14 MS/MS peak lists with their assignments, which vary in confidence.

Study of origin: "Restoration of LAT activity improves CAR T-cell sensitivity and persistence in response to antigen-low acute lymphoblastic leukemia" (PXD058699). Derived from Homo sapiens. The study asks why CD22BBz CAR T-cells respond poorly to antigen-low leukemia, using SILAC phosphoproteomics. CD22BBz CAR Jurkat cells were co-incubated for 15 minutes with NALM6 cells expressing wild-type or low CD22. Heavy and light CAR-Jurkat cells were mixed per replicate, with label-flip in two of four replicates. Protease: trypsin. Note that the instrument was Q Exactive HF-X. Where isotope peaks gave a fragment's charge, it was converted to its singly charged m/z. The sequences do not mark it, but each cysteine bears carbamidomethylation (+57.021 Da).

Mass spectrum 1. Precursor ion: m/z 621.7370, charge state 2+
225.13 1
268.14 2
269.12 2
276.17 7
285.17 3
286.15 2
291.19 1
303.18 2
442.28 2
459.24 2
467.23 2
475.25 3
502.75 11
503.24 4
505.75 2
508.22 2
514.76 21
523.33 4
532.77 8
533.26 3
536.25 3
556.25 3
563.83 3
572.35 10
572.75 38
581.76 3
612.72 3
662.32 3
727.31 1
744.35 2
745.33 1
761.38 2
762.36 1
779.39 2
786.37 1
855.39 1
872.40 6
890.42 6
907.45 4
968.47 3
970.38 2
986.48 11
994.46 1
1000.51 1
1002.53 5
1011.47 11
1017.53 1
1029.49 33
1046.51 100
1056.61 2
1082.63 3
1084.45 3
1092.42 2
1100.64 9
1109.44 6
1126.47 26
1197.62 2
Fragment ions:
467.23	y3 +YER
286.15	b2 +ER
536.25	y4-H3PO4
508.22	y7-H3PO4++
268.14	b2-H2O
269.12	b2-NH3
970.38	b7-H3PO4
572.75	parent-H3PO4++
612.72	parent-H2O++
First choice: ERS[+79.9663]RS[+79.9663]YER
Confidence in the match: 0.90
Modifications: phosphorylation on S3 and phosphorylation on S5
Formula: C43H73N17O22P2

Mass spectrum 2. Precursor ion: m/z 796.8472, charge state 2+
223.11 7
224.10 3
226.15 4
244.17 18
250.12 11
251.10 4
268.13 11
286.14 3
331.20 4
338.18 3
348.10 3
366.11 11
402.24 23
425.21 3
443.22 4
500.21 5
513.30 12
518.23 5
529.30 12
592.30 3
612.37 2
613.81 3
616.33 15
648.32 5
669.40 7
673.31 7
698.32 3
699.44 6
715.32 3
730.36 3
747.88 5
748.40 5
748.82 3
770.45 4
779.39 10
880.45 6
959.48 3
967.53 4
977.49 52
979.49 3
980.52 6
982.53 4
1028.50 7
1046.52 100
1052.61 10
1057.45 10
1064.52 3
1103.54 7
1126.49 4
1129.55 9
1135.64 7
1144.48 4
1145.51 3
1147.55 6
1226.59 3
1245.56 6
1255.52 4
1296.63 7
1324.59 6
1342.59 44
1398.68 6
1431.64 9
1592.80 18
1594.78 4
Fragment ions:
244.17	y2 +PK
331.20	y3 +S
529.30	y5 +PT
616.33	y6 +S
779.39	y7 +Y
880.45	y8 +T
977.49	y9 +P
1144.48	y10 +S[+79.9663]
1245.56	y11 +T
1342.59	y12 +P
715.32	y13++ +S
251.10	b2 +YS
226.15	y2-H2O
959.48	y9-H2O
1046.52	y10-H3PO4
1126.49	y10-H2O
1147.55	y11-H3PO4
1324.59	y12-H2O
518.23	b5-H3PO4
223.11	a2
268.13	int SPT-H2O
286.14	int SPT
348.10	int PTS[+79.9663]-H2O
366.11	int PTS[+79.9663]
First choice: YSPTS[+79.9663]PTYSPTSPK
Confidence in the match: 0.98
Modifications: phosphorylation on S5
Formula: C68H102N15O27P

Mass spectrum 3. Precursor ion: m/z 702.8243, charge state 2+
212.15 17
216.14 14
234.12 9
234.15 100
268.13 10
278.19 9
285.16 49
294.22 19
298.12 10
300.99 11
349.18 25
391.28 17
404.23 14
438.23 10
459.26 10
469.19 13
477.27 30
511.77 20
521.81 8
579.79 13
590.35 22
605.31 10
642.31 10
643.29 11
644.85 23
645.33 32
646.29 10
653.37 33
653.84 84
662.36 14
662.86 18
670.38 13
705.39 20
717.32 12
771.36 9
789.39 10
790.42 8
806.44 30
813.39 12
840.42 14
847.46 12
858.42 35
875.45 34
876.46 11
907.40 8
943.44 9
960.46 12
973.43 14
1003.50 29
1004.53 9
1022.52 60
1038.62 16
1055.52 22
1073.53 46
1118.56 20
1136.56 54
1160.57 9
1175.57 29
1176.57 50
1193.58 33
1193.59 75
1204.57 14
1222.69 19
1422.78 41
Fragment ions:
234.15	y2 +SK
349.18	y3 +D
477.27	y4 +K
590.35	y5 +I
705.39	y6 +D
806.44	y7 +T
973.43	y8 +S[+79.9663]
646.29	y11++ +GNF
285.16	b3 +IGN
216.14	y2-H2O
459.26	y4-H2O
875.45	y8-H3PO4
438.23	y8-H3PO4++
1022.52	y9-H3PO4
511.77	y9-H3PO4++
1136.56	y10-H3PO4
1193.58	y11-H3PO4
268.13	b3-NH3
717.32	b7-H3PO4
1073.53	b10-H3PO4
1160.57	b11-H3PO4
653.84	parent-H3PO4++
First choice: IGNFS[+79.9663]TDIKDSK
Confidence in the match: 0.98
Modifications: phosphorylation on S5
Formula: C57H94N15O24P

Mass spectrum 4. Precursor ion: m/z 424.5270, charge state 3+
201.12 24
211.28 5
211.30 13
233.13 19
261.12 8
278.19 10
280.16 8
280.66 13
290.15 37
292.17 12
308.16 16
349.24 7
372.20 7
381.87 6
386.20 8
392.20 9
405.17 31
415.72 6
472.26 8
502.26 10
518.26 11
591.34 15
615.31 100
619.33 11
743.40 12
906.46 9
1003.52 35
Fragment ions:
290.15	y2 +DR
405.17	y3 +D
518.26	y4 +I
615.31	y5 +P
308.16	y5++
743.40	y6 +K
372.20	y6++
906.46	y7 +Y
1003.52	y8 +P
502.26	y8++
233.13	int PY-CO
261.12	int PY
292.17	int YK
First choice: ST[+79.9663]PYKPIDDR
Confidence in the match: 0.65
Other contenders: S[+79.9663]TPYKPIDDR (0.30)
Positional isomers that this scan does not fully resolve.

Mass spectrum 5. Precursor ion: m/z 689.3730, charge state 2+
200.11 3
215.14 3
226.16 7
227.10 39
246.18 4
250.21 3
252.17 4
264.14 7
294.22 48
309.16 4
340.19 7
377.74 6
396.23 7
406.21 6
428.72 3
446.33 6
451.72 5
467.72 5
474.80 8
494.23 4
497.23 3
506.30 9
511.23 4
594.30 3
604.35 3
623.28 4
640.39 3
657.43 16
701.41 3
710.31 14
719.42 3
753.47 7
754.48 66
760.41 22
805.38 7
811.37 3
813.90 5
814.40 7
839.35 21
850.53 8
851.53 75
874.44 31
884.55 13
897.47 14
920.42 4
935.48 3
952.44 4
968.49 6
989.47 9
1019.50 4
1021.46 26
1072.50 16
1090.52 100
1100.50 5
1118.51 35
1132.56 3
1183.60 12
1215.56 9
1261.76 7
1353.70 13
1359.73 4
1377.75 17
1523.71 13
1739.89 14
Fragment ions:
246.18	y2 +VK
884.55	y8
226.16	b2 +KP
920.42	b8
396.23	b4-H3PO4
640.39	parent-H3PO4++
1377.75	parent
First choice: KPS[+79.9663]TPLSEVIVK
Confidence in the match: 0.65
Other contenders: KPST[+79.9663]PLSEVIVK (0.25)
Positional isomers that this scan does not fully resolve.

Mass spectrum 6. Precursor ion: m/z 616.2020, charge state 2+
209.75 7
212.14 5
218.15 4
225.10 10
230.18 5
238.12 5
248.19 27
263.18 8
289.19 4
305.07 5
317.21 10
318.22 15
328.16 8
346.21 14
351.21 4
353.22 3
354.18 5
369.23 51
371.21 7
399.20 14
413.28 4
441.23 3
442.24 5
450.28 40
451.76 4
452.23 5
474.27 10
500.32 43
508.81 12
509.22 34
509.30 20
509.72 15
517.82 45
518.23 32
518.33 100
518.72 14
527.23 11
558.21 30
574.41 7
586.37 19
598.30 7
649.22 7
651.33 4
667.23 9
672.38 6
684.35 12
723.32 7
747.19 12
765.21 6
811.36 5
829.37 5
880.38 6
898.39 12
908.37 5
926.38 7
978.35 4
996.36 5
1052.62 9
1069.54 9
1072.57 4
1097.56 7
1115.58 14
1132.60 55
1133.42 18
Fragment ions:
369.23	y3 +PPR
305.07	b2 +HS[+79.9663]
351.21	y3-H2O
829.37	y8-H3PO4
996.36	y9-H3PO4
765.21	b7-H3PO4
First choice: HS[+79.9663]CSGSS[+79.9663]PPR
Confidence in the match: 0.65
Other contenders: HS[+79.9663]CSGS[+79.9663]SPPR (0.10); HS[+79.9663]CS[+79.9663]GSSPPR (0.10); HSCS[+79.9663]GSS[+79.9663]PPR (0.05)
Positional isomers that this scan does not fully resolve.

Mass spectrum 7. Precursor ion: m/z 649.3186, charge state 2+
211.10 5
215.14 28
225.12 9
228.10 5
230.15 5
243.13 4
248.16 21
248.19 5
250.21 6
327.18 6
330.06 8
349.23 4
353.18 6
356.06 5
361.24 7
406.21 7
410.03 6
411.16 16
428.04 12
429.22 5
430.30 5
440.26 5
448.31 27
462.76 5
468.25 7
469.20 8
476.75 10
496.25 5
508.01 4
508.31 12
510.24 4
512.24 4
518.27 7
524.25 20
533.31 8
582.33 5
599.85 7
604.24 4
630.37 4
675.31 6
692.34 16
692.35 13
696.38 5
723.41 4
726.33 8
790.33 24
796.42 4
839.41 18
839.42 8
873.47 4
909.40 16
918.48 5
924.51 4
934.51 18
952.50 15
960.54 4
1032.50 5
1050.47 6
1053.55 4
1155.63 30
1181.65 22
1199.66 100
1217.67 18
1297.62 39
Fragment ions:
248.16	y2 +TK
361.24	y3 +L
508.31	y4 +F
675.31	b5
790.33	b6 +D
469.20	b7++ +F
1050.47	b8 +L
230.15	y2-H2O
327.18	b3-H3PO4
440.26	b4-H3PO4
692.34	b6-H3PO4
839.42	b7-H3PO4
952.50	b8-H3PO4
476.75	b8-H3PO4++
1053.55	b9-H3PO4
1297.62	parent
First choice: RTS[+79.9663]IHDFLTK
Confidence in the match: 0.65
Other contenders: RT[+79.9663]SIHDFLTK (0.30)
Positional isomers that this scan does not fully resolve.

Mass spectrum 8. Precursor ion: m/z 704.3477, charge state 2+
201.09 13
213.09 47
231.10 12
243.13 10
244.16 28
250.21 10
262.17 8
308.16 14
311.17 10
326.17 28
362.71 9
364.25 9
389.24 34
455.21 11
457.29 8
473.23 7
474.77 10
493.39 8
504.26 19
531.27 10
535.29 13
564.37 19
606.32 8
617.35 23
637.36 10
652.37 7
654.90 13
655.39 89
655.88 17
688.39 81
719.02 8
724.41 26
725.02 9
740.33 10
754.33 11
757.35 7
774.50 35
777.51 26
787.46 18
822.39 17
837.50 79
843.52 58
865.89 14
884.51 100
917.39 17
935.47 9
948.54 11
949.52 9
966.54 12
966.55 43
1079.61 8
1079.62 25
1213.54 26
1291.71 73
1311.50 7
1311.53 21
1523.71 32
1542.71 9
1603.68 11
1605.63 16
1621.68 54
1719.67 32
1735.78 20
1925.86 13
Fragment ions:
244.16	y2 +PK
457.29	y4 +GR
655.39	y6 +PT
822.39	y7 +S[+79.9663]
935.47	y8 +L
231.10	b2 +ET
473.23	b4 +IE
724.41	y7-H3PO4
362.71	y7-H3PO4++
837.50	y8-H3PO4
966.54	y9-H3PO4
1079.62	y10-H3PO4
213.09	b2-H2O
326.17	b3-H2O
455.21	b4-H2O
First choice: ETIELS[+79.9663]PTGRPK
Confidence in the match: 0.99
Modifications: phosphorylation on S6
Formula: C57H99N16O23P

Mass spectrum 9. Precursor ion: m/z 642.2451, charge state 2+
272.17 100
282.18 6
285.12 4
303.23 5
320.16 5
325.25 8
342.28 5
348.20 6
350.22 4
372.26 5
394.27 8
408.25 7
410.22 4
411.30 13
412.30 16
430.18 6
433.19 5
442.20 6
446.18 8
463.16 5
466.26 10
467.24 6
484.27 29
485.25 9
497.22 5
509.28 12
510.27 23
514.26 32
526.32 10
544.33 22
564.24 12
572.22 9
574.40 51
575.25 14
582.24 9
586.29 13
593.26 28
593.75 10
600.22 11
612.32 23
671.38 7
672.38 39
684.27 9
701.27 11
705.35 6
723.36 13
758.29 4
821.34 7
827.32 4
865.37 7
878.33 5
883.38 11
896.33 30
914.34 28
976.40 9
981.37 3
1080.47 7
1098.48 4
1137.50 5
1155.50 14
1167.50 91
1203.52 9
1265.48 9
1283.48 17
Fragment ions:
272.17	y2 +PR
684.27	y6
821.34	y7 +H
981.37	y8 +C
463.16	b4
600.22	b5 +H
701.27	b6 +T
758.29	b7 +G
485.25	y5-H3PO4
586.29	y6-H3PO4
723.36	y7-H3PO4
883.38	y8-H3PO4
442.20	y8-H3PO4++
1098.48	y10-H3PO4
285.12	b3-H2O
827.32	b8-H2O
914.34	b9-H3PO4
572.22	a5
593.26	parent-H3PO4++
1283.48	parent
First choice: SSQCHTGSS[+79.9663]PR
Confidence in the match: 0.95
Modifications: phosphorylation on S9
Formula: C45H75N18O22PS

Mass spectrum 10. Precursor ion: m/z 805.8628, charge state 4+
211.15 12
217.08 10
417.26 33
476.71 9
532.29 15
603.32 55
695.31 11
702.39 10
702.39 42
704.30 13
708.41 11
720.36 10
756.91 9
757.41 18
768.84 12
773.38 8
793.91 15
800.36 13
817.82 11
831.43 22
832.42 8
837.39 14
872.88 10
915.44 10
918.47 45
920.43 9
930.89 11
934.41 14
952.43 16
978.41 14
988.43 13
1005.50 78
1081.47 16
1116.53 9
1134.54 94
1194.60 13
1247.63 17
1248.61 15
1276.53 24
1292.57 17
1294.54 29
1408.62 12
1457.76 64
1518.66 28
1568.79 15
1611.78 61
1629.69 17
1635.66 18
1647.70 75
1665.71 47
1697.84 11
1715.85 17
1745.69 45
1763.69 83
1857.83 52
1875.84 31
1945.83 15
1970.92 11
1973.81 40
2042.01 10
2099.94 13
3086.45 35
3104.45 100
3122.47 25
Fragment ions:
417.26	y3 +NRK
532.29	y4 +D
603.32	y5 +A
702.39	y6 +V
831.43	y7 +E
918.47	y8 +S
1005.50	y9 +S
1134.54	y10 +E
1247.63	y11 +I
1457.76	y13 +PL
793.91	y14++ +E
1715.85	y15 +E
837.39	b7
952.43	b8 +D
476.71	b8++
1081.47	b9 +E
817.82	b14++
1763.69	b15 +E
1973.81	b17 +PL
1116.53	y10-H2O
1568.79	y14-H2O
1697.84	y15-H2O
2042.01	y19-H3PO4
934.41	b8-H2O
1294.54	b12-H3PO4
704.30	b13-H3PO4++
768.84	b14-H3PO4++
1665.71	b15-H3PO4
1745.69	b15-H2O
1875.84	b17-H3PO4
978.41	b17-H2O++
217.08	a2
1945.83	a17
211.15	int PL
First choice: EDEIRGHDEGS[+79.9663]SLEEPLIESSEVADNRK
Confidence in the match: 0.55
Other contenders: EDEIRGHDEGSS[+79.9663]LEEPLIESSEVADNRK (0.45)
Positional isomers that this scan does not fully resolve.

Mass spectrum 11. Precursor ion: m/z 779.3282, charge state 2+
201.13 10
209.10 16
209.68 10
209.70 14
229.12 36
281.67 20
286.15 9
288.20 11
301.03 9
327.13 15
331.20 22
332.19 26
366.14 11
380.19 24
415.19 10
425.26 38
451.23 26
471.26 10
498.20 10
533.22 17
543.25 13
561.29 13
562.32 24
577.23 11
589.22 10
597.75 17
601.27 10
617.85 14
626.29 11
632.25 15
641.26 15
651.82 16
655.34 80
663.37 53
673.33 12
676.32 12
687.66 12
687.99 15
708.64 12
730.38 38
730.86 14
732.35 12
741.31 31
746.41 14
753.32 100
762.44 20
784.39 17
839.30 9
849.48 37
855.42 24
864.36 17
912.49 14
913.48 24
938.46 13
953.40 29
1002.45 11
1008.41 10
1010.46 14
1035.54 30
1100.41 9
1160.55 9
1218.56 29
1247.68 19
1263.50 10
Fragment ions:
331.20	y3 +PSK
498.20	y4 +S[+79.9663]
753.32	y7 +PSA
953.40	y9 +AE
229.12	b2 +ID
471.26	y5-H3PO4
655.34	y7-H3PO4
784.39	y8-H3PO4
864.36	y8-H2O
855.42	y9-H3PO4
1002.45	y10-H3PO4
201.13	a2
First choice: IDAGTM[+15.9949]AEPSAS[+79.9663]PSK
Confidence in the match: 0.90
Other contenders: IDAGTM[+15.9949]AEPSASPS[+79.9663]K (0.05)
Positional isomers that this scan does not fully resolve.
Modifications: oxidation on M6 and phosphorylation on S12
Formula: C60H101N16O28PS

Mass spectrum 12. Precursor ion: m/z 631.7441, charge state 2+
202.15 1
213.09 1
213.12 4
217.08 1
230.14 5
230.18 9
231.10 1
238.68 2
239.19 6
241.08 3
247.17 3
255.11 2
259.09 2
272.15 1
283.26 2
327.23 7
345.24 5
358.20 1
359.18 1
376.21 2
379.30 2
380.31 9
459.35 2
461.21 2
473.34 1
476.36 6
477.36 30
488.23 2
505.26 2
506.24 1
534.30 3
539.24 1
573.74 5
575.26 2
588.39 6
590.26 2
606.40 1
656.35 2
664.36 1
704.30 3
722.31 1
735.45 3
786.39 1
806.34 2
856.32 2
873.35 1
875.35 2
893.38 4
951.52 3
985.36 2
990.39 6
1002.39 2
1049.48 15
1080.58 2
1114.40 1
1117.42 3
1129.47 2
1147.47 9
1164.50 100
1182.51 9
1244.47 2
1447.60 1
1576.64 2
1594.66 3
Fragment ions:
461.21	y4
590.26	y5 +E
1147.47	y9
506.24	b4
806.34	y7-H3PO4
893.38	y8-H3PO4
1049.48	y9-H3PO4
255.11	b2-NH3
488.23	b4-H2O
575.26	b5-H3PO4
704.30	b6-H3PO4
875.35	b8-H3PO4
990.39	b9-H3PO4
First choice: DRSFS[+79.9663]ENGDR
Confidence in the match: 0.85
Other contenders: DRS[+79.9663]FSENGDR (0.15)
Positional isomers that this scan does not fully resolve.
Modifications: phosphorylation on S5
Formula: C46H72N17O23P

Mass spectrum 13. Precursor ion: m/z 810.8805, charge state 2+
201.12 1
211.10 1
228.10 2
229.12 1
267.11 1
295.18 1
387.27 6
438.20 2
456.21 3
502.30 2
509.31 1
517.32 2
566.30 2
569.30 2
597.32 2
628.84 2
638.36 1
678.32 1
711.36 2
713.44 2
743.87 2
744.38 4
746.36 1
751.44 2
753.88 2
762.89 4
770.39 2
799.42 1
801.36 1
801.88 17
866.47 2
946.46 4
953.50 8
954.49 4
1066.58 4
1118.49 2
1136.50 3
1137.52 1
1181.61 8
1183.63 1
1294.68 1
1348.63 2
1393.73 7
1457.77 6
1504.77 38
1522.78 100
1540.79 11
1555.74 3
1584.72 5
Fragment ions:
387.27	y3 +LVR
502.30	y4 +D
746.36	y12++
267.11	b2 +EH
799.42	y7-H3PO4
628.84	y11-H3PO4++
1393.73	y12-H3PO4
1136.50	b10-H3PO4
801.88	parent-H2O++
First choice: EHGPFRS[+79.9663]VEDLVR
Confidence in the match: 0.90
Modifications: phosphorylation on S7
Formula: C67H106N21O24P

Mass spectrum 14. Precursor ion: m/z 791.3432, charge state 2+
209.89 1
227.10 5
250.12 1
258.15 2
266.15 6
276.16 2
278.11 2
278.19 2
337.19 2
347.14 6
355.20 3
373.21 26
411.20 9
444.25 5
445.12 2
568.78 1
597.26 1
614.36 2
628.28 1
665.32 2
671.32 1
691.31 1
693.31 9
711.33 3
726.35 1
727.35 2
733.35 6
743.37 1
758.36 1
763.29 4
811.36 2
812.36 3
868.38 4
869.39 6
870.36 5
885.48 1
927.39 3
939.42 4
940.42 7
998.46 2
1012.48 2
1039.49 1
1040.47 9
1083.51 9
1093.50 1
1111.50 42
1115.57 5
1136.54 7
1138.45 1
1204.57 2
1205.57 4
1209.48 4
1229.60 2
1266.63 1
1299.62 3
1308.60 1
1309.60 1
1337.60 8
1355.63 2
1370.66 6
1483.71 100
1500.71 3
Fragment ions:
276.16	y2 +EK
373.21	y3 +P
444.25	y4 +A
885.48	y8
1115.57	y10 +TE
1138.45	b10
1209.48	b11 +A
258.15	y2-H2O
355.20	y3-H2O
1299.62	y12-H3PO4
1370.66	y13-H3PO4
870.36	b8-H3PO4
927.39	b9-H3PO4
1040.47	b10-H3PO4
1111.50	b11-H3PO4
1337.60	b13-H3PO4
First choice: [+42.0106]-AAS[+79.9663]DTERDGLAPEK
Confidence in the match: 0.98
Modifications: acetylation on the N-terminus and phosphorylation on S3
Formula: C61H101N18O29P